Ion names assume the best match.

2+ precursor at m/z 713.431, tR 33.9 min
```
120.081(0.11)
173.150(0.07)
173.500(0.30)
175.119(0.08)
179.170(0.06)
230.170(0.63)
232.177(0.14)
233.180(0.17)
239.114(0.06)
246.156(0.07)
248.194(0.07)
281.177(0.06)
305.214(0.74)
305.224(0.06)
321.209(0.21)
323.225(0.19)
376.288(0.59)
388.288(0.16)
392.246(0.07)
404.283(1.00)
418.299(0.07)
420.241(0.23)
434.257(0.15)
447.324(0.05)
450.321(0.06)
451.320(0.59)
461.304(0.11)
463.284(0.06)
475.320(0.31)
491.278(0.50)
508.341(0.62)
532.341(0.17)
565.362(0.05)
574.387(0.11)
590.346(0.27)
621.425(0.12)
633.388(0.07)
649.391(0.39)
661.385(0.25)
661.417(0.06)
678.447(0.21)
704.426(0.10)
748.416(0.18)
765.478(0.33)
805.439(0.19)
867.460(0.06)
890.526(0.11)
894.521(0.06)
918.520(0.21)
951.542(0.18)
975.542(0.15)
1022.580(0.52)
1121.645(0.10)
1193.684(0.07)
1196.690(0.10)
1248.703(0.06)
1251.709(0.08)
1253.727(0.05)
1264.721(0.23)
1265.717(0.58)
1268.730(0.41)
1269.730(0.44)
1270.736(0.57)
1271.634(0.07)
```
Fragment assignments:
- y_1 +K[TMTpro], 451.320
- y_2 +G, 508.341
- y_3 +L, 621.425
- y_4 +G, 678.447
- y_5 +S, 765.478
- y_6 +E, 894.521
- y_7 +G, 951.542
- y_8 +A, 1022.580
- b_1 +[TMTpro]-V, 404.283
- b_2 +A, 475.320
- b_3 +G, 532.341
- b_4 +E, 661.385
- b_5 +S, 748.416
- b_6 +G, 805.439
- b_7 +L, 918.520
- b_8 +G, 975.542
- y_4-NH3, 661.417
- a_1, 376.288
- a_2, 447.324
- a_4, 633.388
- a_7, 890.526
- precursor-H2O++, 704.426
- cleaved tag, 305.214
Top hit: [TMTpro]-VAGESGLGK[TMTpro] (prob. 99%)
PTMs: a TMTpro tag on the N-terminus and a TMTpro tag on K9
Calculated monoisotopic mass: 1424.8484 Da
Intensity explained: 48%
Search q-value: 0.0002

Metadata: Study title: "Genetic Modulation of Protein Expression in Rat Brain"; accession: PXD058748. Sampled organism(s): Rattus norvegicus. The sample: material: whole brain. Enzymatic digestion was performed using trypsin. The mass spectrometer used was Orbitrap Fusion, with HCD as the fragmentation method.